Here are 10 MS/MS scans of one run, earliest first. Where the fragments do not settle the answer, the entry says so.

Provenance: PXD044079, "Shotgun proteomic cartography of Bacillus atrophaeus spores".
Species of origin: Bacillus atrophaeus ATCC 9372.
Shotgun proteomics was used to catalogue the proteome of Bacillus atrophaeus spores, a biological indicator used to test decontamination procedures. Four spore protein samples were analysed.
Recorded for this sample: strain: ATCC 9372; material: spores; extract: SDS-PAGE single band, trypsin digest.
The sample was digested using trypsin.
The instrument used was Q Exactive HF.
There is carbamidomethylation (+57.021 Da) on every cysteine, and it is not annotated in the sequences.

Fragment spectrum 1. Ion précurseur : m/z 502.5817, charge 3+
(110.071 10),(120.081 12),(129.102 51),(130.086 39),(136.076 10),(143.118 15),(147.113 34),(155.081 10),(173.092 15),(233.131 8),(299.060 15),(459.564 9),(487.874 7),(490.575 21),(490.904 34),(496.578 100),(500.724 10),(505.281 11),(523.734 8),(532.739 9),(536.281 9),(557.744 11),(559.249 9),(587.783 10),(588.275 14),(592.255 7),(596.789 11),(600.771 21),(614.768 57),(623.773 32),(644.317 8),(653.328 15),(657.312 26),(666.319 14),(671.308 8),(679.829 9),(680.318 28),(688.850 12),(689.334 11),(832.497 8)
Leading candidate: EAIKYFVENNIK plus a calcium ion in place of two protons (+37.947 Da), site not determined, highly likely
Precursor neutral mass: 1504.723 Da
Matched peaks: 120.081 imm F; 129.102 y1-H2O+; 130.086 y1-NH3+; 136.076 imm Y; 147.113 y1+; 173.092 a2+; 459.564 y11+++; 496.578 precursor-H2O+++; 500.724 b8-H2O++; 523.734 y8-H2O++; 532.739 y8++; 557.744 b9-H2O++; 587.783 y9-H2O++; 588.275 y9-NH3++; 596.789 y9++; 614.768 b10-H2O++; 623.773 b10++; 644.317 y10-H2O++; 653.328 y10++; 671.308 b11-H2O++; 680.318 b11++; 688.850 y11++

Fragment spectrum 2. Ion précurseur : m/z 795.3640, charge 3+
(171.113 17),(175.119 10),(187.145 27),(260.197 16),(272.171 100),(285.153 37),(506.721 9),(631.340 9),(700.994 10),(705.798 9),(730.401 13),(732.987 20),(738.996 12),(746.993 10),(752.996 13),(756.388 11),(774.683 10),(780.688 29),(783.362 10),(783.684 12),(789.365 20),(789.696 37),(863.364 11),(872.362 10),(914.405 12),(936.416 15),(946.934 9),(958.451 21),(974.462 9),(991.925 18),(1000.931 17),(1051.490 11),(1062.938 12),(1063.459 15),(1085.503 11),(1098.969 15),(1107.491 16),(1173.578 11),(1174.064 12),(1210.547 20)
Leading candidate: GLNVEKDETAVTDEDVQNELK with a calcium ion in place of two protons (+37.947 Da) (unlocalised), highly likely
Precursor neutral mass: 2383.070 Da
Matched peaks: 171.113 b2+; 260.197 y2+; 285.153 b3+; 631.340 y5+; 705.798 b13++; 730.401 y6+; 756.388 b7+; 789.365 precursor-H2O+++; 789.696 precursor-NH3+++; 863.364 y15-H2O++; 872.362 y15++; 936.416 y16++; 974.462 y8+; 991.925 y17-H2O++; 1000.931 y17++; 1062.938 b19++; 1098.969 y19-NH3++; 1107.491 y19++

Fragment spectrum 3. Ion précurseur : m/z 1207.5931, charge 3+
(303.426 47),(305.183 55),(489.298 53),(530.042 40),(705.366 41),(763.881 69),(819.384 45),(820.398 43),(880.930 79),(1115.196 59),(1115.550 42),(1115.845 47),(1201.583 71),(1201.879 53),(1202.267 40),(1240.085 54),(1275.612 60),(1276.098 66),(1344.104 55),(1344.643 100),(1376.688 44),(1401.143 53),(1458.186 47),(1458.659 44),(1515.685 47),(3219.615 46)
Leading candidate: YLGEQIDIHAGGQDLTFPHHENEIAQSEALTGK isolated at M+2, highly likely
Formula: C158H240N44O54; Calculated mass: 3617.7387 Da; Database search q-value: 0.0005; Precursor neutral mass: 3619.757 Da (M+2 peak); Stretches of unproven order: Y1-I6, I8-H9, G11-F17, P18-H19, E21-Q26, S27-E28, A29-L30, T31-K33
Matched peaks: 305.183 y3+; 489.298 y5+; 705.366 y7+; 763.881 y14++; 819.384 b7+; 880.930 y16++; 1115.550 b20++; 1240.085 y23++; 1275.612 y24++; 1458.186 y27++

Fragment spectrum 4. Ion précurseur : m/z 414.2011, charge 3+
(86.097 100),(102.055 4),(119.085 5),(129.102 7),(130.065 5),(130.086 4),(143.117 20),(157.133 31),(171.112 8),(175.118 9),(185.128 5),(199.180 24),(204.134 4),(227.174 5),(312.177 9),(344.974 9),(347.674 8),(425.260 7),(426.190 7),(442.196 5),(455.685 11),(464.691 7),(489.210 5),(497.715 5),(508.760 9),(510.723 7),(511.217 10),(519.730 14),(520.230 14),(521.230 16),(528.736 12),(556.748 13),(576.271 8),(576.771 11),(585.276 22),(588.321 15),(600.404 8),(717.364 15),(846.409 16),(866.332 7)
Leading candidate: no confident match
Precursor neutral mass: 1239.581 Da

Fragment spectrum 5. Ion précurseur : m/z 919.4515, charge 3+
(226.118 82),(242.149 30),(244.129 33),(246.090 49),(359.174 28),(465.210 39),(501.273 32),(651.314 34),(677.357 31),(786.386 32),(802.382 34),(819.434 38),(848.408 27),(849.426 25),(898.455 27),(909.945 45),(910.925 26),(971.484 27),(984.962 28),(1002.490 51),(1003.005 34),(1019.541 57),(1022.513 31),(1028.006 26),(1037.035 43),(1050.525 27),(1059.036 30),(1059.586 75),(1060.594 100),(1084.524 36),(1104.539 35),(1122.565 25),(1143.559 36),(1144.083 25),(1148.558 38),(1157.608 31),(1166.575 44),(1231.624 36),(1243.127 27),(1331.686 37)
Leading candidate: DKICTFNDDIQGTGAVSLAAVLSCAK isolated at M+2, less likely; DKICTFN[Deamidated]DDIQGTGAVSLAAVLSCAK isolated at M+1, less likely; DKICTFNDDIQ[Deamidated]GTGAVSLAAVLSCAK isolated at M+1, less likely
The 1 Da shift has two readings: isotope or deamidation.
Precursor neutral mass: 2755.333 Da (M+2 peak)
Matched peaks (best match): 226.118 b2-H2O+; 242.149 AAV internal; 244.129 b2+; 465.210 y4+; 501.273 y10-H2O++; 677.357 y6+; 819.434 y8+; 1019.541 y10+

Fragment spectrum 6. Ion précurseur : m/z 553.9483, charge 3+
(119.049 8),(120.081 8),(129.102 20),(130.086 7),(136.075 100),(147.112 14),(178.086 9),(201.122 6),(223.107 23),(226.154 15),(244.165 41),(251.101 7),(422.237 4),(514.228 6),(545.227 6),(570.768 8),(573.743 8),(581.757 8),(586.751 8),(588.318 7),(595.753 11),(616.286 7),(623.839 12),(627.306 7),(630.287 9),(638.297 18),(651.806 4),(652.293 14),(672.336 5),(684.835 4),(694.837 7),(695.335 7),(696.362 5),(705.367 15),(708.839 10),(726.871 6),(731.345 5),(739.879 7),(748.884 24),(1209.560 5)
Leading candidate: YSYAGGIPLETLIPK with a calcium ion in place of two protons (+37.947 Da) (unlocalised), about even
Precursor neutral mass: 1658.823 Da
Matched peaks: 129.102 y1-H2O+; 130.086 y1-NH3+; 136.075 imm Y; 147.112 y1+; 223.107 a2+; 226.154 y2-H2O+; 244.165 y2+; 251.101 b2+; 588.318 y11++; 623.839 y12++; 696.362 y13-H2O++; 705.367 y13++; 739.879 y14-H2O++; 748.884 y14++

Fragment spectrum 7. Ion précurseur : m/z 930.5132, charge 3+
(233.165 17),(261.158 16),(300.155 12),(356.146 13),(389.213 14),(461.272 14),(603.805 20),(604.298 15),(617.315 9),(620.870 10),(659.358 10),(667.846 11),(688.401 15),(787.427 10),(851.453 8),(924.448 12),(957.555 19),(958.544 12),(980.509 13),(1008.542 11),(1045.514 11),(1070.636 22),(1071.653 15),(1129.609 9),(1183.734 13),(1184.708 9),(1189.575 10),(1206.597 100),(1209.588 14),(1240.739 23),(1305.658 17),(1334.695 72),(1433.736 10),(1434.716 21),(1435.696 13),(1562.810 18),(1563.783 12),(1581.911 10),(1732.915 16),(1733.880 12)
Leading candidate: KLFQAAGALGLLGIEVPEEYGGLSLNK isolated at M+2, highly likely
Formula: C128H207N31O38; Calculated mass: 2786.5218 Da; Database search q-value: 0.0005; Precursor neutral mass: 2788.518 Da (M+2 peak); Stretches of unproven order: K1-G10, P17-E18, G21-L23, S24-L25, N26-K27
Matched peaks: 261.158 y2+; 300.155 GIE internal; 356.146 PEE internal; 461.272 y4+; 603.805 y11++; 620.870 b13++; 688.401 y7+; 851.453 y8+; 957.555 b10+; 980.509 y9+; 1070.636 b11+; 1183.734 b12+; 1189.575 y11-NH3+; 1206.597 y11+; 1240.739 b13+; 1305.658 y12+; 1434.716 y13+; 1581.911 b16+

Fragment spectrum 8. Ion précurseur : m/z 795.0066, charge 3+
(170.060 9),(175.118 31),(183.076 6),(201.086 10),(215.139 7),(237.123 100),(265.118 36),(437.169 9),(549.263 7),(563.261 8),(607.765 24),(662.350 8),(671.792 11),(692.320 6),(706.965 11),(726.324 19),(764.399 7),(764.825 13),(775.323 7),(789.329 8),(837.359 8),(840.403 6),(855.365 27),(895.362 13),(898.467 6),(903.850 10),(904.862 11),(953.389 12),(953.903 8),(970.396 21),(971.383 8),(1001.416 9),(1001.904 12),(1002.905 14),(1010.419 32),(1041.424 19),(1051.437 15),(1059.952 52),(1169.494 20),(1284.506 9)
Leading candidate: TYVNVEEILDQADEYMQER plus a calcium ion in place of two protons (+37.947 Da), site not determined, highly likely
Precursor neutral mass: 2381.998 Da
Matched peaks: 175.118 y1+; 237.123 a2+; 265.118 b2+; 563.261 y4+; 706.965 y17+++; 726.324 y5+; 789.329 precursor-NH3+++; 837.359 y6-H2O+; 855.365 y6+; 895.362 y14-NH3++; 903.850 y14++; 953.389 y15++; 970.396 y7+; 1001.416 y16-H2O++; 1001.904 y16-NH3++; 1010.419 y16++; 1041.424 y8+; 1051.437 y17-NH3++; 1059.952 y17++; 1169.494 y9+; 1284.506 y10+

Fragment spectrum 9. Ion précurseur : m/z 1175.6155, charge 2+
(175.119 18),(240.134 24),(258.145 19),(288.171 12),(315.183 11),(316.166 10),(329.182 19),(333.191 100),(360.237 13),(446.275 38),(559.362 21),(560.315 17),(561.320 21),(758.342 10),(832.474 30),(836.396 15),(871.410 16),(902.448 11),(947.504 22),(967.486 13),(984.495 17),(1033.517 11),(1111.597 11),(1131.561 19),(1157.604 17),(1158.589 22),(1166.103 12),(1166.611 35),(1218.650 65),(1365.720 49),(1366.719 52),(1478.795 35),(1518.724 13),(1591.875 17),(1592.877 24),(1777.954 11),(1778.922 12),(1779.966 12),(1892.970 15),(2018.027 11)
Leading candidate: EKAENGELLFGTIDSWLIWK isolated at M+1, almost certain
Formula: C110H165N25O32; Calculated mass: 2348.2052 Da; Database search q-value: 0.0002; Precursor neutral mass: 2349.216 Da (M+1 peak); Stretches of unproven order: E1-K2, E4-N5, G6-E7, G11-I13, S15-W16, W19-K20
Matched peaks: 240.134 b2-H2O+; 258.145 b2+; 315.183 y2-H2O+; 316.166 y2-NH3+; 329.182 b3+; 333.191 y2+; 446.275 y3+; 559.362 y4+; 758.342 b7+; 832.474 y6+; 871.410 b8+; 947.504 y7+; 967.486 b9-NH3+; 984.495 b9+; 1131.561 b10+; 1166.103 precursor-H2O++; 1166.611 precursor-NH3++; 1218.650 y10+; 1365.720 y11+; 1366.719 y11+ 13C; 1478.795 y12+; 1591.875 y13+; 1592.877 y13+ 13C; 1777.954 y15+

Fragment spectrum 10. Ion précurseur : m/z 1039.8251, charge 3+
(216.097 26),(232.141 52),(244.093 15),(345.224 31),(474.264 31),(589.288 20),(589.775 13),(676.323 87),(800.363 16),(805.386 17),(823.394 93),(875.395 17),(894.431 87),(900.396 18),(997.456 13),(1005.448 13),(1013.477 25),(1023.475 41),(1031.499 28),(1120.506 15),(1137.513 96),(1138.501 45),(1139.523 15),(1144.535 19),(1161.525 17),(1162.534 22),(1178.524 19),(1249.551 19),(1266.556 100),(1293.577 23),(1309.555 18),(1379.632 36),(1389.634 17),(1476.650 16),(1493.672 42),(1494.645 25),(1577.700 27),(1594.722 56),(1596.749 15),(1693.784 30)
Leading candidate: AISDSQNTTLM[Oxidation]MIVTNLENEAFSDELGR isolated at M+2, about even; AISDSQNTTLMM[Oxidation]IVTNLENEAFSDELGR isolated at M+2, about even
Positional isomers that this scan does not fully resolve.
Precursor neutral mass: 3116.453 Da (M+2 peak)
Matched peaks (best match): 216.097 SQ internal; 232.141 y2+; 244.093 EN internal; 345.224 y3+; 474.264 y4+; 589.288 y5+; 676.323 y6+; 805.386 y7-H2O+; 823.394 y7+; 894.431 y8+; 900.396 b9-H2O+; 1005.448 y9-H2O+; 1013.477 b10-H2O+; 1023.475 y9+; 1031.499 b10+; 1120.506 y10-NH3+; 1137.513 y10+; 1161.525 b11-NH3+; 1162.534 b11-NH3+ 13C; 1178.524 b11+; 1249.551 y11-NH3+; 1266.556 y11+; 1309.555 b12+; 1379.632 y12+; 1476.650 y13-NH3+; 1493.672 y13+; 1577.700 y14-NH3+; 1594.722 y14+; 1693.784 y15+